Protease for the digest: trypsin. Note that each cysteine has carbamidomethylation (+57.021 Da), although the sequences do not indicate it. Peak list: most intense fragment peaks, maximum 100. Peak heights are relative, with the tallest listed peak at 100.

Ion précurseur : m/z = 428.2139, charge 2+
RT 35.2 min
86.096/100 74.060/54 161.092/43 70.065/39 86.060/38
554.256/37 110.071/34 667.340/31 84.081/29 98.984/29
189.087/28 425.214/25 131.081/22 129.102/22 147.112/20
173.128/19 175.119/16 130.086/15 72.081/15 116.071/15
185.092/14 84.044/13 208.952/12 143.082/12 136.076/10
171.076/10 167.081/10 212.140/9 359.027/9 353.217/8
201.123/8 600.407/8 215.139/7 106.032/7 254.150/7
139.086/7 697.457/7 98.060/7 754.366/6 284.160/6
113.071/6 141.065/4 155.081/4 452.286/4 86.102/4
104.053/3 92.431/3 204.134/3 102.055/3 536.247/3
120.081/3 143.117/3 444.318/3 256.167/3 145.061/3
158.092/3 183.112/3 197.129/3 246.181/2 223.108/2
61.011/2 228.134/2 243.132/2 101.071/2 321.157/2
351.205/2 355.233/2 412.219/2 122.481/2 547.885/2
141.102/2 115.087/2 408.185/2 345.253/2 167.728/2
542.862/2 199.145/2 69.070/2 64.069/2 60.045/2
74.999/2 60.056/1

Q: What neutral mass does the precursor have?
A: Computed: 854.413 Da. Method: (m/z − 1.00728) × 2.

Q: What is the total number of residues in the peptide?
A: A total of 7 residues.

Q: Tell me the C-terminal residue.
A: Arginine, symbol R.

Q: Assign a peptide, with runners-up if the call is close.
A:
#1 TSLESYR: high

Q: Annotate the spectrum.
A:
- 60.045: immonium S
- 74.060: a(1)
- 84.044: immonium E-H2O
- 86.096: immonium L/I
- 102.055: immonium E
- 136.076: immonium Y
- 158.092: y(1)-NH3
- 161.092: a(2)
- 171.076: b(2)-H2O
- 173.128: internal-SL-CO
- 175.119: y(1)
- 183.112: internal-SL-H2O
- 189.087: b(2)
- 201.123: internal-SL
- 215.139: internal-LE-CO
- 243.132: internal-LE
- 284.160: b(3)-H2O
- 321.157: y(2)-NH3
- 408.185: y(3)-NH3
- 425.214: y(3)
- 536.247: y(4)-H2O
- 554.256: y(4)
- 667.340: y(5)
- 754.366: y(6)

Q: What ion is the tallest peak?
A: The ion immonium L/I gives the peak at m/z 86.096; it corresponds to the immonium ion of leucine or isoleucine.